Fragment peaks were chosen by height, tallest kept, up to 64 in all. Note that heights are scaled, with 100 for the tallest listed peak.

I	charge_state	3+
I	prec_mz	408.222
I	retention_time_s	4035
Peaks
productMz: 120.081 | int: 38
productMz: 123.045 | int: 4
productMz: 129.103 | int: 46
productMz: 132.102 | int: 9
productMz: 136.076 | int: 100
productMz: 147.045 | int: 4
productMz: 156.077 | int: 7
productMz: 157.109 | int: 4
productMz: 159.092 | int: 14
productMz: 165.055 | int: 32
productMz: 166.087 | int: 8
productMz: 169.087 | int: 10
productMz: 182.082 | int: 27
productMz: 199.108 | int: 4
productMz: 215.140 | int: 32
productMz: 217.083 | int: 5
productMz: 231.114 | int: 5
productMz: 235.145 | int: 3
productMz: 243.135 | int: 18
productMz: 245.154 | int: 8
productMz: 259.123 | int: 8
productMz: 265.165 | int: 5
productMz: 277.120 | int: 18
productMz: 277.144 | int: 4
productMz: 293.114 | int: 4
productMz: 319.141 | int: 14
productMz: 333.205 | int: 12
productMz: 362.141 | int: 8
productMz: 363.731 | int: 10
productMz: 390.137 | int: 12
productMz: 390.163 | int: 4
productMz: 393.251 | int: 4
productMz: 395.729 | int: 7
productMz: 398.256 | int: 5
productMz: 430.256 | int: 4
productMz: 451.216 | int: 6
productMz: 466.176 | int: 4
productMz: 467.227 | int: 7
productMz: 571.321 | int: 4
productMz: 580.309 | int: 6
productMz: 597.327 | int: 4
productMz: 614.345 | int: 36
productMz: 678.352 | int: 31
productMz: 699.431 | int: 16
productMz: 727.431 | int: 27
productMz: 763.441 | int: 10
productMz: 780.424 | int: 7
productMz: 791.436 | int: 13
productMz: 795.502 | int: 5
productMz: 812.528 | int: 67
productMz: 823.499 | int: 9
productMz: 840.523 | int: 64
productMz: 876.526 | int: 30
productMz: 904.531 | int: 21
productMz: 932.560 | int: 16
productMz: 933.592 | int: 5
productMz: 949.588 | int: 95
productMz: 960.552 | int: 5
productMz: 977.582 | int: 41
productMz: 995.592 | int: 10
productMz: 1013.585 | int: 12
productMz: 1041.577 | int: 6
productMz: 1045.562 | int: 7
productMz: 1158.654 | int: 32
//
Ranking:
  RM[Oxidation]FARLLHY	confident
Modifications: oxidation on M2 | Formula: C56H87N17O12S | Source protein: GATOR1 complex protein NPRL3 (NPRL3, Q12980) | Position in protein: 511-519 | Organism: Homo sapiens | Order not fixed by the main ion series: R1-F3, A4-R5
Fragment annotation:
120.08: imm. F
136.08: imm. Y
182.08: y1
319.14: y2
451.22: b3
678.35: b5
763.44: a6
791.44: b6
840.52: b7-64
977.58: b8-64
1013.59: a8
1041.58: b8

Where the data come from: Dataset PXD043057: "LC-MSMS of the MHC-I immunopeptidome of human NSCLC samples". The biological material was derived from Homo sapiens. Was there a digestion step? No, the peptides were measured without protease treatment. The mass spectrometer was orbitrap.